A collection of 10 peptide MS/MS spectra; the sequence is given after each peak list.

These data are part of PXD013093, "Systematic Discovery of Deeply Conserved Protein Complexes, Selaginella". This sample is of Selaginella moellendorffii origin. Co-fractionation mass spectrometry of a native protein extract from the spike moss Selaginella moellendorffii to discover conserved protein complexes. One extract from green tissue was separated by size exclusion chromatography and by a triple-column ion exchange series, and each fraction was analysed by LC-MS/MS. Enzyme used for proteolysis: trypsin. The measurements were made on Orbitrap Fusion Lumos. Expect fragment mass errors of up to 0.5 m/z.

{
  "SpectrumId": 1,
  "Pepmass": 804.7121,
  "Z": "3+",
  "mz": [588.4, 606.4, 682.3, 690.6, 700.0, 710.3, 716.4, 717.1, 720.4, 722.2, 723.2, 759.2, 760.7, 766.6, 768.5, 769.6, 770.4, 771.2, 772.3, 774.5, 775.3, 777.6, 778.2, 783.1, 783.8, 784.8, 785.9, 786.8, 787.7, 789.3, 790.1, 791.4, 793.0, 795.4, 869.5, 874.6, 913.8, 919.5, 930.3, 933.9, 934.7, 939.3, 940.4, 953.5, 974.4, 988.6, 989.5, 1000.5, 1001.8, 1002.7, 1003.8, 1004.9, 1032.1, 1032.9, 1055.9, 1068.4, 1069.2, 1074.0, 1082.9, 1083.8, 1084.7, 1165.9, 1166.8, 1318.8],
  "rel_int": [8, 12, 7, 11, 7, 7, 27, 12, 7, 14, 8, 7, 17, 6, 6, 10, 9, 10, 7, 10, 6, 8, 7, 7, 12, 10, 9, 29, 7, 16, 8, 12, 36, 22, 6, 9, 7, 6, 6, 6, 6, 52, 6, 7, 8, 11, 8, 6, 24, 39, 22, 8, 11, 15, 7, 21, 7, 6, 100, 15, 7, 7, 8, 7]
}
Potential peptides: {"TFTSVEDLSSDYSAGSVHPGDLK": "90%"}
What each peak is:
  760.7 y15(2+)
  874.6 y17(2+)
  939.3 y18(2+)
  988.6 y19(2+)
  1032.1 y20(2+)
  1082.9 y21(2+)
  722.2 y21(3+)
  771.2 y22(3+)

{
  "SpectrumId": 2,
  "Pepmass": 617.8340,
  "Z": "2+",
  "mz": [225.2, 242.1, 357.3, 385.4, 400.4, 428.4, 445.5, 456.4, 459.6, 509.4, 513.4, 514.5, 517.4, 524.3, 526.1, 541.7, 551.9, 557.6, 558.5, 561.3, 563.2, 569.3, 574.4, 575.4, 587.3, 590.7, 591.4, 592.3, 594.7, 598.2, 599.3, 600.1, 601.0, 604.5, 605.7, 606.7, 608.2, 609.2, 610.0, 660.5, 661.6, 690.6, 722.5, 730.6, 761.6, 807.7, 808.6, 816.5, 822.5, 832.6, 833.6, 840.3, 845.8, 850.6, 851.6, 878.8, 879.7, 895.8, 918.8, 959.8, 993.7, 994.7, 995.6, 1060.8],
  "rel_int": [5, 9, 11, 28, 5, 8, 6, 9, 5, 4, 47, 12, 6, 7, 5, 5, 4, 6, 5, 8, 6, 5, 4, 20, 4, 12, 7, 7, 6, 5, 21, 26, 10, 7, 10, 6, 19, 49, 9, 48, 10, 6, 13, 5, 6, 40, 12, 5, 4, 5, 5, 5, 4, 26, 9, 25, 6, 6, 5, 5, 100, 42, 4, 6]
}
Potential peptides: {"LQDAFFGAPIR": "99%"}
What each peak is:
  385.4 y3
  456.4 y4
  513.4 y5
  660.5 y6
  807.7 y7
  993.7 y9
  242.1 b2
  357.3 b3
  428.4 b4
  575.4 b5
  722.5 b6
  850.6 b8
  1060.8 b10
  225.2 b2-NH3
  761.6 b7-H2O
  832.6 b8-H2O
  833.6 b8-NH3
  400.4 a4
  822.5 a8
  609.2 precursor-H2O(2+)
  514.5 y5 13C
  661.6 y6 13C
  808.6 y7 13C
  851.6 b8 13C
  994.7 y9 13C

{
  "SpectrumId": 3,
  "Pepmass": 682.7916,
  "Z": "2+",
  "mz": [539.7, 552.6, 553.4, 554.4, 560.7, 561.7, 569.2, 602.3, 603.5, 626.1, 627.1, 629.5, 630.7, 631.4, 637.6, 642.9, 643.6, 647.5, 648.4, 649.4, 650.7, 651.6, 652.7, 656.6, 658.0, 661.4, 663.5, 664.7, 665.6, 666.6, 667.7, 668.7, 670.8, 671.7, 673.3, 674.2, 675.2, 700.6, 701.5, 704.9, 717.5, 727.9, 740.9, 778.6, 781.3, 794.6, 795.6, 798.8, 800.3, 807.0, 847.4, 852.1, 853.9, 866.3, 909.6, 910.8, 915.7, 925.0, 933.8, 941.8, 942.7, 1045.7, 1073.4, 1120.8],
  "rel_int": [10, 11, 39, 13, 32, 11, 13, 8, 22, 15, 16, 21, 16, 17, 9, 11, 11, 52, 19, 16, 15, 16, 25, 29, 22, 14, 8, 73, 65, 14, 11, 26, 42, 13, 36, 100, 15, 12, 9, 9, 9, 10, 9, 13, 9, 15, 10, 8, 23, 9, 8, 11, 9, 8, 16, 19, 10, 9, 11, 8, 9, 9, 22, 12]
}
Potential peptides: {"EYYDFSQEQR": "99%"}
What each peak is:
  560.7 y4
  647.5 y5
  794.6 y6
  909.6 y7
  553.4 b4-H2O
  674.2 precursor-H2O(2+)
  554.4 b4-H2O 13C
  561.7 y4 13C
  648.4 y5 13C

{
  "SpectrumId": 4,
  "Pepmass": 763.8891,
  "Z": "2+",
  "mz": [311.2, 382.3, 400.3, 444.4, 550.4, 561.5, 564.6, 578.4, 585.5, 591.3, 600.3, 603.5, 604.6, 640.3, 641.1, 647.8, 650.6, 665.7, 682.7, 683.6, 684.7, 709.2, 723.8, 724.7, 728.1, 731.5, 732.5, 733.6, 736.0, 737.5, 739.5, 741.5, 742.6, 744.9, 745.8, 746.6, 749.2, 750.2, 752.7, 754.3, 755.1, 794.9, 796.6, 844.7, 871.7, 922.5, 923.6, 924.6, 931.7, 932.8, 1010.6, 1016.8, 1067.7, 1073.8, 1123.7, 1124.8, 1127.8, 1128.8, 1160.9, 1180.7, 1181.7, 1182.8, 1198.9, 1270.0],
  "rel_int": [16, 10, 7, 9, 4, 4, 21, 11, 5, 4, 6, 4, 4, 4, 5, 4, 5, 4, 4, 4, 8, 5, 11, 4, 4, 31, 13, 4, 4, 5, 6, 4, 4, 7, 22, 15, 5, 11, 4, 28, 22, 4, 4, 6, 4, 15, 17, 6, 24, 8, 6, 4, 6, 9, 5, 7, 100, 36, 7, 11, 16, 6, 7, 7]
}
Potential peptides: {"EQAAPVSLPEETGAK": "90%"}
What each peak is:
  731.5 y7
  844.7 y8
  931.7 y9
  1127.8 y11
  564.6 y11(2+)
  1198.9 y12
  1270.0 y13
  400.3 b4
  796.6 b8
  1180.7 y12-H2O
  1181.7 y12-NH3
  311.2 b3-H2O
  382.3 b4-H2O
  578.4 b6-H2O
  1123.7 a11
  732.5 y7 13C
  932.8 y9 13C
  1128.8 y11 13C
  1182.8 y12-NH3 13C

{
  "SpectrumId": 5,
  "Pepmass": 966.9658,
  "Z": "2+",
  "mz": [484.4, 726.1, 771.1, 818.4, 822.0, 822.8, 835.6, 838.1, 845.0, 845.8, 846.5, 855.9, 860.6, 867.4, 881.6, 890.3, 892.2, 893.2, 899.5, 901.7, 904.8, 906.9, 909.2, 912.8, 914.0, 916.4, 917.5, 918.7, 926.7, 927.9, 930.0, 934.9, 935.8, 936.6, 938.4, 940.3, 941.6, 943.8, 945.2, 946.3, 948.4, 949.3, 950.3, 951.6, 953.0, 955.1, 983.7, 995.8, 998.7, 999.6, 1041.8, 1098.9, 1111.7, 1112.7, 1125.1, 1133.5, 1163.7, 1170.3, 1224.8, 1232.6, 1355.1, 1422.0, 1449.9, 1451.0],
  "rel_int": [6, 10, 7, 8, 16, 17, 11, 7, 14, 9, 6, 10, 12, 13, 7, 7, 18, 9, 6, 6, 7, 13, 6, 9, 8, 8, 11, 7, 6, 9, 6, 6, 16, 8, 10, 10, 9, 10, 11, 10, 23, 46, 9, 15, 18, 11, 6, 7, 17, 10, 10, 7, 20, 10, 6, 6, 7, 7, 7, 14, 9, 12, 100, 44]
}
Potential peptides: {"VGIDVPQILYEDDEGDR": "90%"}
What each peak is:
  835.6 y7
  998.7 y8
  1111.7 y9
  1224.8 y10
  1449.9 y12
  484.4 b5
  822.8 b8
  935.8 b9
  1098.9 b10
  936.6 b9 13C
  999.6 y8 13C
  1112.7 y9 13C
  1451.0 y12 13C

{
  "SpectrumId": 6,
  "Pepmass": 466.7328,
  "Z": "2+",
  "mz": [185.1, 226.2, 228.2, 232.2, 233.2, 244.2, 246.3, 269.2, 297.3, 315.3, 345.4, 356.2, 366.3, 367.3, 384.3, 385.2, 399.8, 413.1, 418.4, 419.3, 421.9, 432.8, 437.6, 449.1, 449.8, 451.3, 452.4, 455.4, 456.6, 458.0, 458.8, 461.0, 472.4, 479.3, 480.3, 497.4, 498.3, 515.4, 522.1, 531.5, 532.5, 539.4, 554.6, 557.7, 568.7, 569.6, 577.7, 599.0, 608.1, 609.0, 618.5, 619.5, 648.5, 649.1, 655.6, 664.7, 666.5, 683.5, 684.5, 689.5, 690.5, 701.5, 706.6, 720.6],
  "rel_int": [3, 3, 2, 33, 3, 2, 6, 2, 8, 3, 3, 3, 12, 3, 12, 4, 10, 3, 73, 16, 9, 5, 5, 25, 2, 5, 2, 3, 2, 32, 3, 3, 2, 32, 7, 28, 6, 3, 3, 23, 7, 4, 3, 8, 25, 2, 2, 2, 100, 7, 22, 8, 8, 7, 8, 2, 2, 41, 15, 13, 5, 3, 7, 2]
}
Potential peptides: {"ENASLWGR": "98%"}
What each peak is:
  232.2 y2
  418.4 y3
  531.5 y4
  618.5 y5
  689.5 y6
  244.2 b2
  315.3 b3
  515.4 b5
  701.5 b6
  226.2 b2-H2O
  297.3 b3-H2O
  384.3 b4-H2O
  497.4 b5-H2O
  683.5 b6-H2O
  458.0 precursor-H2O(2+)
  419.3 y3 13C
  532.5 y4 13C
  619.5 y5 13C
  690.5 y6 13C

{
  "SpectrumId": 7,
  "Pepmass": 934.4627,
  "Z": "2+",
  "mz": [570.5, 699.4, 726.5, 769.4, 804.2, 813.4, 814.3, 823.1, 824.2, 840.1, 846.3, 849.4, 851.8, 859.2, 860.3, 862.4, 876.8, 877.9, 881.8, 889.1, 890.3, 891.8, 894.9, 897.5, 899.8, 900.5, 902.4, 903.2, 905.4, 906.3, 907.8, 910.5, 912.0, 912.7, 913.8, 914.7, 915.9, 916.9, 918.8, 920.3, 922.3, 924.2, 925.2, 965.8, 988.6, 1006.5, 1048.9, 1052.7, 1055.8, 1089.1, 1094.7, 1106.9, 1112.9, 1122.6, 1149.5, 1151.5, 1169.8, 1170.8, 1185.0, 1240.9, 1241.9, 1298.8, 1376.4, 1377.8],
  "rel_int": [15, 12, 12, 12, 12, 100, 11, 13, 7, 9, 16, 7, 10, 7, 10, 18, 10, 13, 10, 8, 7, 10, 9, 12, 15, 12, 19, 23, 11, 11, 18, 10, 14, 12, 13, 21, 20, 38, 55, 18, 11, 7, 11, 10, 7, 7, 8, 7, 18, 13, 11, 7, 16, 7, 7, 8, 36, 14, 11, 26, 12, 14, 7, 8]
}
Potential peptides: {"DGAPSSIAGGEISGVYLM[Oxidation]K": "90%"}
What each peak is:
  570.5 y4
  726.5 y6
  1112.9 y10
  1169.8 y11
  1240.9 y12
  699.4 b8
  1298.8 b15
  1094.7 y10-H2O
  1055.8 y9 or b12
  1170.8 y11 13C
  1241.9 y12 13C

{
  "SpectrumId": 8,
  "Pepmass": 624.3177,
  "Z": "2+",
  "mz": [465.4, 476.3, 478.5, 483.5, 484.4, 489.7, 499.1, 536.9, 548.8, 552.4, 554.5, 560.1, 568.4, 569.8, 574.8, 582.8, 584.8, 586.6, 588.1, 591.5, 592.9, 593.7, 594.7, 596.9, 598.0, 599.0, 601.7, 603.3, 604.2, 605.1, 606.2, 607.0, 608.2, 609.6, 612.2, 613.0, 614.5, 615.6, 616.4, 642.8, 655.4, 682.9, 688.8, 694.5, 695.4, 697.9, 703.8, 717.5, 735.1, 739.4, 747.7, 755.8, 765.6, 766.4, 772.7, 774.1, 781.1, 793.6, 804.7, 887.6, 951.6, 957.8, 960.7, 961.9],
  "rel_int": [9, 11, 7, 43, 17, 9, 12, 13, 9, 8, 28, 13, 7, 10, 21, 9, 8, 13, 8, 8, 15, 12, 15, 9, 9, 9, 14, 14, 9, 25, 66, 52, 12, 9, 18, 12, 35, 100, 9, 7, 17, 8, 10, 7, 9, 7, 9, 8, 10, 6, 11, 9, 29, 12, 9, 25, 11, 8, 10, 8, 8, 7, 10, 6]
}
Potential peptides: {"VSSSDFAAPPAAK": "90%"}
What each peak is:
  483.5 y5
  554.5 y6
  772.7 y8
  887.6 y9
  476.3 b5
  694.5 b7
  765.6 b8
  465.4 y5-H2O
  615.6 precursor-H2O(2+)
  484.4 y5 13C
  766.4 b8 13C

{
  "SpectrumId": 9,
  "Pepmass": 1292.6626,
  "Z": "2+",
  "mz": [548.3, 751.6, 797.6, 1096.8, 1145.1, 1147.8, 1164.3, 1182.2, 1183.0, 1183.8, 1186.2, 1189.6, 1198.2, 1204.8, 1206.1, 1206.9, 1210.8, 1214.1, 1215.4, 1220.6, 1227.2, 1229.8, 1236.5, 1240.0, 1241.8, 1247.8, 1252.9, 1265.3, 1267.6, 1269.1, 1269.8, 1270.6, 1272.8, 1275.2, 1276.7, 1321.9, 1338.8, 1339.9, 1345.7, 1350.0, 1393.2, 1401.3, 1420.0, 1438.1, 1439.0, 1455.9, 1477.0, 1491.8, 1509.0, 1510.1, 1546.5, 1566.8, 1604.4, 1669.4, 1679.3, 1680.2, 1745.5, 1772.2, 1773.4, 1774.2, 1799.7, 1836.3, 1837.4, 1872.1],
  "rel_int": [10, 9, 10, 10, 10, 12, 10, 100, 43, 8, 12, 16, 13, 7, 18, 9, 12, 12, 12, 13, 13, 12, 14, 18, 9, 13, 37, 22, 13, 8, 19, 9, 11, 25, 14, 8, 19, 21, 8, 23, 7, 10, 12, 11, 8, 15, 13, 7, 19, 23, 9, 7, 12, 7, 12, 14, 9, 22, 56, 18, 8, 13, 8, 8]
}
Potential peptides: {"LADFVGFGVAVAVGQQYLNSFPER": "90%"}
What each peak is:
  548.3 y4
  1338.8 y11
  1438.1 y12
  1509.0 y13
  1236.5 y23(2+)
  1147.8 b12
  1836.3 b18
  1321.9 y11-NH3
  1420.0 y12-H2O
  1491.8 y13-NH3
  1439.0 y12 13C
  1837.4 b18 13C

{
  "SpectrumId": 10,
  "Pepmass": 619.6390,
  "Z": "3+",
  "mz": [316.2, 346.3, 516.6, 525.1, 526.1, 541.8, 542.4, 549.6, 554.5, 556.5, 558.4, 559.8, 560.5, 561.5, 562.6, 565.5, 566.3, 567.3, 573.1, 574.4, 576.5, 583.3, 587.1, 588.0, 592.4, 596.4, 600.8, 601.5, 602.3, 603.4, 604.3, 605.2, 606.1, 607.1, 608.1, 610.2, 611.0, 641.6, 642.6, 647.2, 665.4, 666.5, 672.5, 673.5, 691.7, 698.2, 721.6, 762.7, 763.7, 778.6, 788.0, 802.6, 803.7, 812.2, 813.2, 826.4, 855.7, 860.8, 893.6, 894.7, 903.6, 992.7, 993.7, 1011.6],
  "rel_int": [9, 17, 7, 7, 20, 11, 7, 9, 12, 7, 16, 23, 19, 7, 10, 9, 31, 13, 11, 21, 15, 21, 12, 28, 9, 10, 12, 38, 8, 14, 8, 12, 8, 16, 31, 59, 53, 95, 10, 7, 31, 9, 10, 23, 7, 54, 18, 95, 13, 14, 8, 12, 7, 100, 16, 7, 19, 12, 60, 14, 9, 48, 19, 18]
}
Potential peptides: {"FSVELYSSDGSAKPGGGAK": "90%"}
What each peak is:
  516.6 y12(2+)
  559.8 y13(2+)
  641.6 y14(2+)
  698.2 y15(2+)
  762.7 y16(2+)
  812.2 y17(2+)
  541.8 y17(3+)
  826.4 b7
  587.1 b11(2+)
  596.4 y7-H2O
  316.2 b3-H2O
  558.4 b5-H2O
  855.7 y18(2+) or b18(2+)